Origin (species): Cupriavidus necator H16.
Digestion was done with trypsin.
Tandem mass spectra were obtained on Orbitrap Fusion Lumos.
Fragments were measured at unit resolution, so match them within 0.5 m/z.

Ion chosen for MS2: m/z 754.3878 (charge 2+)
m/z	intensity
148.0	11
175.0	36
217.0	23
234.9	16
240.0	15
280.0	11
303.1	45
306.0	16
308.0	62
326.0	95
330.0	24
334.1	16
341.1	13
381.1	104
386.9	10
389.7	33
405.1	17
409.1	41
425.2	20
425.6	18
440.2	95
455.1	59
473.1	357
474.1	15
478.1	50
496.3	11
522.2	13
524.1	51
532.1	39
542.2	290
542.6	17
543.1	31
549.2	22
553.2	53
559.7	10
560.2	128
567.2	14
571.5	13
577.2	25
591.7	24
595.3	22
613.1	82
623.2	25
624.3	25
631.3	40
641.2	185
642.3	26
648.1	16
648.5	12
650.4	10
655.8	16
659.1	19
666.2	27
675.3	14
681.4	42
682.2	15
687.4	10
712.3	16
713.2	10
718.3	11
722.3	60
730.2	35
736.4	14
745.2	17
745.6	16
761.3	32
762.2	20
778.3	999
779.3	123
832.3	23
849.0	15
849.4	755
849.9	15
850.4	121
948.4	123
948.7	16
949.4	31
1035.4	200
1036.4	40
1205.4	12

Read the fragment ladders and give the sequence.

Precursor m/z 754.3878 at 2+ works out to 1506.761 Da neutral mass.

Here is the y series, read from the C-terminus and starting from water plus a proton (19.018):
y1 175.0: +156.0 = R
y2 303.1: +128.1 = K/Q
y3 440.2: +137.1 = H
y4 553.2: +113.0 = L/I
y5 624.3: +71.1 = A
y6 681.4: +57.1 = G
y7 778.3: +96.9 = P
y8 849.4: +71.1 = A
y9 948.4: +99.0 = V
y10 1035.4: +87.0 = S
From the last y ion to the whole peptide (MH+): 472.4 = a stretch that the mass alone does not identify

The b-ion series, read from the N-terminus, with a start of 1.007 (one proton):
b(n) 326.0: +325.0 = a stretch that the mass alone does not identify
b(n) 473.1: +147.1 = tentatively F, or M(+15.99)
b(n) 560.2: +87.1 = S
b(n) 730.2: +170.0 = a gap (could be A + V, or G + L/I, in either order)

Putting the steps together: <gap 325.0><gap 147.1>SVAPGALH(K/Q)R. This is not a full sequence. I and L are not distinguished.

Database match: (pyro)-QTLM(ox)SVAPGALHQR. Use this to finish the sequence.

(pyro)-QTL accounts for the 325.0 gap (calc. 325.164).
M(ox) accounts for the 147.1 gap (calc. 147.035).
Whole peptide: calculated 1506.761 Da, measured 1506.761.

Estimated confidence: confident, 99%
Assigned peaks:
- y1, 175.0
- y2, 303.1
- b3-H2O, 308.0
- b3, 326.0
- y7++, 389.7
- y8++, 425.2
- y3, 440.2
- b4-H2O, 455.1
- b4, 473.1
- b4 isotope, 474.1
- a5, 532.1
- b5-H2O, 542.2
- y4, 553.2
- b5, 560.2
- y11++, 591.7
- y5, 624.3
- a6, 631.3
- b6-H2O, 641.2
- y6, 681.4
- y6 isotope, 682.2
- b7, 730.2
- y7-NH3, 761.3
- y7-NH3 isotope, 762.2
- y7, 778.3
- y7 isotope, 779.3
- y8-NH3, 832.3
- y8, 849.4
- y9, 948.4
- y10, 1035.4
- y10 isotope, 1036.4